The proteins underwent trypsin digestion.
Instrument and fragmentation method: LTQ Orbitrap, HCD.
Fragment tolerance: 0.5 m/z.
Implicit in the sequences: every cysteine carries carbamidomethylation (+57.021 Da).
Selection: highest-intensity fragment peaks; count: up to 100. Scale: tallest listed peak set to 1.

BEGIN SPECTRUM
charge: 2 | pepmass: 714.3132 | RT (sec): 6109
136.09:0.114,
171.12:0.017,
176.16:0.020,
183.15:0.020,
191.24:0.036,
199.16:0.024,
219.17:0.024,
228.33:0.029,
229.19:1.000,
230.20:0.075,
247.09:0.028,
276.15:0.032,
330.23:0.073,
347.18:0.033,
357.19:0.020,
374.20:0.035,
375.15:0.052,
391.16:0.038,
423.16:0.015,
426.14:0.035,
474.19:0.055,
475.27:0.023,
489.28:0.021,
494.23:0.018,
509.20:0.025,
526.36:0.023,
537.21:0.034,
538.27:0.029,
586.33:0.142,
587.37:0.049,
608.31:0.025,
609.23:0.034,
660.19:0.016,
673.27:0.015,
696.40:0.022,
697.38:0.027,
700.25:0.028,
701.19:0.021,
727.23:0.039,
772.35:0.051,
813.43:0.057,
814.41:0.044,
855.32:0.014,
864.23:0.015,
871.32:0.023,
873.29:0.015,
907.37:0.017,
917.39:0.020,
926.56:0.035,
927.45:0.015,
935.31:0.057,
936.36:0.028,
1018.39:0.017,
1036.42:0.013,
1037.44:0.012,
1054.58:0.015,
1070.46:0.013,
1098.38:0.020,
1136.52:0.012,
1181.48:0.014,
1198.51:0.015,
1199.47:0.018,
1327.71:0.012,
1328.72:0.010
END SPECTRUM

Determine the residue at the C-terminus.
L/I = leucine or isoleucine.

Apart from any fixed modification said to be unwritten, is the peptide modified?
Yes, list oxidation on M4.

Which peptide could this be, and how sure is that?
* AFQM[+15.9949]DYYYTPL (99%)

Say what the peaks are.
229.19 [y2], 219.17 [b2], 347.18 [b3], 494.23 [b4], 609.23 [b5], 772.35 [b6], 935.31 [b7], 1199.47 [b9], 917.39 [b7-H2O], 1181.48 [b9-H2O], 191.24 [a2], 136.09 [immonium Y], 936.36 [b7 iso1]

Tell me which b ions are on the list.
b2, b3, b4, b5, b6, b7 and b9.

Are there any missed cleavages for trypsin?
It has none.